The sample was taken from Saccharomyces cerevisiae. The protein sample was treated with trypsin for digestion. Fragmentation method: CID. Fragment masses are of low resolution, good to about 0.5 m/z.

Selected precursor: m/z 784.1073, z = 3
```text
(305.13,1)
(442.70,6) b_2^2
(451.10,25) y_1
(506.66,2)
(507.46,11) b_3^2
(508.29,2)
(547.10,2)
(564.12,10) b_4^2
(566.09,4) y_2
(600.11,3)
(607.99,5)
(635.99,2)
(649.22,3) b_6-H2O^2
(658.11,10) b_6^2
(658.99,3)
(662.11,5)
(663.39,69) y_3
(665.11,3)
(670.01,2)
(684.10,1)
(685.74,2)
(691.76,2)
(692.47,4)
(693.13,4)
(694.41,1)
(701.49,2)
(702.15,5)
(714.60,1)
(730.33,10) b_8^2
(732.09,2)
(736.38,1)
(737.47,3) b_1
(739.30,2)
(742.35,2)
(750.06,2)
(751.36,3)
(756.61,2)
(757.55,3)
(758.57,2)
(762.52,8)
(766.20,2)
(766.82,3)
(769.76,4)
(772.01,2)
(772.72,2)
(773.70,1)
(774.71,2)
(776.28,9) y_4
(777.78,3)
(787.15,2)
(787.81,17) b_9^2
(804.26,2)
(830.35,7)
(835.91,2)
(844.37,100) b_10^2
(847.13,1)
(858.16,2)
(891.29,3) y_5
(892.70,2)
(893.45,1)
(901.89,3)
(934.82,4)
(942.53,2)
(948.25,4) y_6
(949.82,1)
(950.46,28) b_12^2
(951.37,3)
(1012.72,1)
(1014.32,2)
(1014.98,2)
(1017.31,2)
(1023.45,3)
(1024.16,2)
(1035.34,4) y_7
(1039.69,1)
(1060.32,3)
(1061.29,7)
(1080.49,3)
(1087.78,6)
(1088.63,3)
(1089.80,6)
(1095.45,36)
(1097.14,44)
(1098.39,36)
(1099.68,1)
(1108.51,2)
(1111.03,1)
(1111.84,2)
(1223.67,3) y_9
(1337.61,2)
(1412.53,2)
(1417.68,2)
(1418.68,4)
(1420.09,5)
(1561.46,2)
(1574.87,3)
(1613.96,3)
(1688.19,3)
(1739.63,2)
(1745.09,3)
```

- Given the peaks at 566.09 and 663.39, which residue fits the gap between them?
  That is a gap of 97.30, so it matches proline (P) (residue mass 97.05).

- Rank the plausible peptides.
  [iTRAQ8plex]-K[iTRAQ8plex]FENSTSGDLPDK[iTRAQ8plex] (confident)